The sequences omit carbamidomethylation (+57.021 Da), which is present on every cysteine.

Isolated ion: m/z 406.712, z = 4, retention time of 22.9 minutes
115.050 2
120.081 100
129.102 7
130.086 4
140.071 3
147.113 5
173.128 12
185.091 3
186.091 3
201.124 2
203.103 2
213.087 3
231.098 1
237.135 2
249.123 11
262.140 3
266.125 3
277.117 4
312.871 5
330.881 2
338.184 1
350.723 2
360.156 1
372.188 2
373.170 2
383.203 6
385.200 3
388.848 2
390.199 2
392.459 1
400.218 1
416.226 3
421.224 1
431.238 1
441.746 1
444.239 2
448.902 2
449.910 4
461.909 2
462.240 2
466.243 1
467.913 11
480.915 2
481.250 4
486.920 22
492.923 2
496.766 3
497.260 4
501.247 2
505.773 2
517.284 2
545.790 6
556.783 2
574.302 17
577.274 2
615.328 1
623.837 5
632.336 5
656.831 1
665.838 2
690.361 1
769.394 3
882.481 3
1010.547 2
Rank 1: FETVHQIHK[GG]QDK, almost certain, 99%
Modified residues: a diglycine remnant of ubiquitin on K9
Share of listed intensity explained: 72%
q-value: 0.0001
Protein: 55 kDa erythrocyte membrane protein (Mpp1, P70290)
Location: 363-374
Precursor neutral mass: 1622.819 Da
Residues whose order the peaks leave open: none
Annotation: 120.081 = imm. F | 129.102 = y1-H2O | 130.086 = y1-NH3 | 147.113 = y1 | 173.128 = int. TV-CO | 201.124 = int. TV | 203.103 = int. ET-CO | 213.087 = int. ET-H2O | 231.098 = int. ET | 237.135 = int. VH | 249.123 = a2 | 262.140 = y2 | 266.125 = int. HQ | 277.117 = b2 | 338.184 = int. TVH | 360.156 = b3-H2O | 372.188 = y3-H2O | 373.170 = y3-NH3 | 383.203 = y8+++ | 385.200 = y5++ | 390.199 = y3 | 416.226 = y9+++ | 441.746 = y6++ | 449.910 = y10+++ | 466.243 = int. TVHQ | 492.923 = y11+++ | 496.766 = y7-H2O++ | 497.260 = y7-NH3++ | 505.773 = y7++ | 574.302 = y8++ | 615.328 = y9-NH3++ | 623.837 = y9++ | 632.336 = y4 | 769.394 = y5 | 882.481 = y6 | 1010.547 = y7

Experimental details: Sample origin: Mus musculus. Sample details: material: macrophages; treatment: lipopolysaccharide; extract: K-ε-GG ubiquitin remnant peptide enrichment. Proteolysis: trypsin. Instrument used: Q Exactive. Fragmentation used: HCD.